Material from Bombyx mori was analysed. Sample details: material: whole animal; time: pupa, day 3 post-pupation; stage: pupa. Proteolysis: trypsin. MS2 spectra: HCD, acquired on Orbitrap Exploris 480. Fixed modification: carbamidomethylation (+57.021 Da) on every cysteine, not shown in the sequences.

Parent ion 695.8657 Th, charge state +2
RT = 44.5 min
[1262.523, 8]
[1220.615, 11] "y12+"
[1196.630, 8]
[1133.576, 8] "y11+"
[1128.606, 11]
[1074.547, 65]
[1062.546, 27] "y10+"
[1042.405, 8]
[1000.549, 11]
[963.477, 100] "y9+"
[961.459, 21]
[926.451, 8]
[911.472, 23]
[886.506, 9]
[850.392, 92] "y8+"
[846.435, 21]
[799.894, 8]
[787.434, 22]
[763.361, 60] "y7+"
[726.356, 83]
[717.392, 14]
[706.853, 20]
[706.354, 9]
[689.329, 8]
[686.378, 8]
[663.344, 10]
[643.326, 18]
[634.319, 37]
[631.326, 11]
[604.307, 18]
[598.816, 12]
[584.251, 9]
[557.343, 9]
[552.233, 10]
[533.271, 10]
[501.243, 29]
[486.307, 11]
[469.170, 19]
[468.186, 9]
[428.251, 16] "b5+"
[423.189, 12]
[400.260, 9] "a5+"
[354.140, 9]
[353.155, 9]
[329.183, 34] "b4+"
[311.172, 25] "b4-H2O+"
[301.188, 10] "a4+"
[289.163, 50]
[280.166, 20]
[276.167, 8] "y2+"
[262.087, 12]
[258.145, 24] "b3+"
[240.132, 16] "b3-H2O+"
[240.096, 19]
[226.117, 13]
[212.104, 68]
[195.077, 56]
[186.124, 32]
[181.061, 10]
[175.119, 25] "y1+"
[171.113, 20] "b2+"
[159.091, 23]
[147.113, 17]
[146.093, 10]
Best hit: VASAVISPSSSETR (confidence 99%)
Formula: C57H99N17O23; Calculated monoisotopic mass: 1389.7100 Da; Precursor error: +4.9 ppm; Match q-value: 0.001; Precursor neutral mass: 1389.717 Da